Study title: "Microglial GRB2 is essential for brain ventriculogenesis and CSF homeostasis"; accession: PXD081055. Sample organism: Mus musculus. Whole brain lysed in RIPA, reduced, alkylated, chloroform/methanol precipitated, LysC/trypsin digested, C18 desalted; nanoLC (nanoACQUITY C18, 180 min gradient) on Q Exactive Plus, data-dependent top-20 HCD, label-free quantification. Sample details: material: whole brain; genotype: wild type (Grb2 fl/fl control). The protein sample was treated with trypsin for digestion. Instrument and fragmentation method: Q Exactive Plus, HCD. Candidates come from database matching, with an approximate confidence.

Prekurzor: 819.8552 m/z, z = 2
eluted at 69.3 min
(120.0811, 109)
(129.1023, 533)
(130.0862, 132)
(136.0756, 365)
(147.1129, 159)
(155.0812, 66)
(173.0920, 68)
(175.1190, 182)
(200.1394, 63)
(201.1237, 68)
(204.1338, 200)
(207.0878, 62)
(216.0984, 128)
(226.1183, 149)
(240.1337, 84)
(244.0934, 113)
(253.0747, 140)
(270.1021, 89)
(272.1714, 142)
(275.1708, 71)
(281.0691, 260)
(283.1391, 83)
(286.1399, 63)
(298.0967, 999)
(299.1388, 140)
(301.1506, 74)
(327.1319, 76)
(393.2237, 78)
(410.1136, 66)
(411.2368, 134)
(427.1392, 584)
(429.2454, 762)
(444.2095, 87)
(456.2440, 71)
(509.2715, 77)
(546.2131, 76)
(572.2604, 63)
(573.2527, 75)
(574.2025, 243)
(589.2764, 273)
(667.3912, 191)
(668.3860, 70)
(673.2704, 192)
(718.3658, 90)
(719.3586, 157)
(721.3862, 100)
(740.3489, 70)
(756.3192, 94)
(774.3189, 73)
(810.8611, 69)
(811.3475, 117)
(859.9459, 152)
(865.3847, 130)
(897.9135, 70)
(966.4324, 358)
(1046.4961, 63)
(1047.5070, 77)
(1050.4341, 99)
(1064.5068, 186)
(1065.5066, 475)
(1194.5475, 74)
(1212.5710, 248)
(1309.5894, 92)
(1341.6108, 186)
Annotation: 120.0811: immonium F, 129.1023: y(1)-H2O+, 130.0862: y(1)-NH3+, 147.1129: y(1)+, 155.0812: PG internal, 201.1237: VT internal, 204.1338: y(2)+, 226.1183: PGA internal, 270.1021: a(2)+, 275.1708: y(3)+, 283.1391: PGAG internal, 298.0967: b(2)+, 427.1392: b(3)+, 429.2454: y(5)+, 546.2131: a(4)+, 574.2025: b(4)+, 589.2764: y(6)+, 673.2704: b(5)+, 756.3192: b(6)-H2O+, 774.3189: b(6)+, 811.3475: precursor-NH3++, 865.3847: y(8)+, 966.4324: y(9)+, 1050.4341: b(8)+, 1065.5066: y(10)+, 1212.5710: y(11)+, 1341.6108: y(12)+
Assignment: C[Carbamidomethyl]HEFVTFEC[Carbamidomethyl]PGAGK - 99%
Calculated monoisotopic mass: 1637.6966 Da | Intensity explained: 62% | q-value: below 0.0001 | Protein match: Protein kinase C gamma type (Prkcg, P63318) | Measured neutral mass: 1637.696 Da | Stretches of unproven order: C1-H2, F7-E8, P10-G11